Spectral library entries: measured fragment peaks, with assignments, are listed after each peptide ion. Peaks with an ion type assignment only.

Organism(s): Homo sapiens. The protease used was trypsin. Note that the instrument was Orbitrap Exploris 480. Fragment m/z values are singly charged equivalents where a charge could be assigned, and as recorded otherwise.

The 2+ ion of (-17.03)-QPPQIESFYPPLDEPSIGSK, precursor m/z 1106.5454
406.209	3	a4
423.223	2	internal PPLD
434.204	15	b4
468.245	6	internal PQIE
491.281	1	y5
519.293	11	a5
547.288	31	b5
552.265	4	internal PPLDE
555.277	1	internal PQIES
588.335	12	y6
659.307	1	b6-NH3
676.330	26	b6
717.377	6	y7
745.352	8	b7-H2O
763.362	5	b7
832.404	3	y8
882.430	1	a8
892.420	20	b8-H2O
910.427	3	b8
1042.542	4	y10
1073.493	10	b9
1121.580	3	y11-H2O
1139.594	100	y11
1284.654	1	y12-H2O
1302.657	20	y12
1449.720	4	y13
1536.757	9	y14
1665.807	8	y15
Estimated probability: 0.99

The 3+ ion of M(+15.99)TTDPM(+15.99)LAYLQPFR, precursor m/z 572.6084
175.119	31	y1
242.150	6	internal LQ
245.095	18	internal PM(+15.99)
249.090	8	b2
358.180	5	internal PM(+15.99)L
402.213	18	y3-NH3
419.240	56	y3
447.154	7	b4-H2O
465.165	27	b4
529.288	9	y4-H2O
530.272	12	y4-NH3
547.298	35	y4
562.217	27	b5
645.253	9	b6-CH4SO
660.383	51	y5
691.243	7	b6-H2O
709.253	59	b6
822.338	9	b7
823.446	100	y6
829.377	6	b8-CH4SO
875.362	5	b8-H2O
893.373	13	b8
894.481	36	y7
1007.566	15	y8
Estimated probability: 0.99

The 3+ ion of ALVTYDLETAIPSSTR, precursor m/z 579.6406
157.134	24	a2
175.119	7	y1
185.128	21	b2
201.123	17	internal VT
229.118	7	internal DL
274.145	27	y5 2+
284.197	5	b3
380.145	6	internal TYD
450.231	9	y4
530.256	5	y5-NH3
547.283	100	y5
660.367	9	y6
731.405	10	y7
832.452	8	y8
Estimated probability: 0.99

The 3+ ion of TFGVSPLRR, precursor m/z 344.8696
112.087	4	immonium R-NH3
120.081	40	immonium F
129.102	28	internal GV-CO
157.097	12	internal GV
175.119	16	y1
177.102	6	internal FG-CO
205.097	3	internal FG
221.128	65	a2
244.129	3	internal GVS
249.123	4	b2
262.669	6	y4-NH3 2+
271.182	9	y4 2+
306.185	3	y5-NH3 2+
314.698	13	y5 2+
364.232	6	y6 2+
392.743	100	y7 2+
466.277	29	y8 2+
524.330	9	y4-NH3
541.357	5	y4
611.363	12	y5-NH3
628.384	8	y5
Estimated probability: 0.99

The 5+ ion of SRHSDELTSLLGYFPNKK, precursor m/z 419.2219
173.128	19	internal SL-CO
193.097	55	internal GY-CO
201.123	9	internal SL
212.103	14	internal PN
221.092	15	internal GY
275.207	11	y2
292.133	44	b5 2+
317.189	16	y5 2+
322.851	11	y8 3+
340.198	21	internal PNK
347.649	10	b6-H2O 2+
356.654	92	b6 2+
398.721	12	y6 2+
413.196	50	b7 2+
427.232	70	y7 2+
454.715	64	b8-H2O 2+
463.720	18	b8 2+
483.774	41	y8 2+
486.303	100	y4
498.230	49	b9-H2O 2+
507.237	15	b9 2+
583.257	24	b5
633.372	49	y5
712.301	65	b6
796.434	11	y6
825.383	18	b7
853.456	42	y7
995.451	14	b9-H2O
Estimated probability: 0.99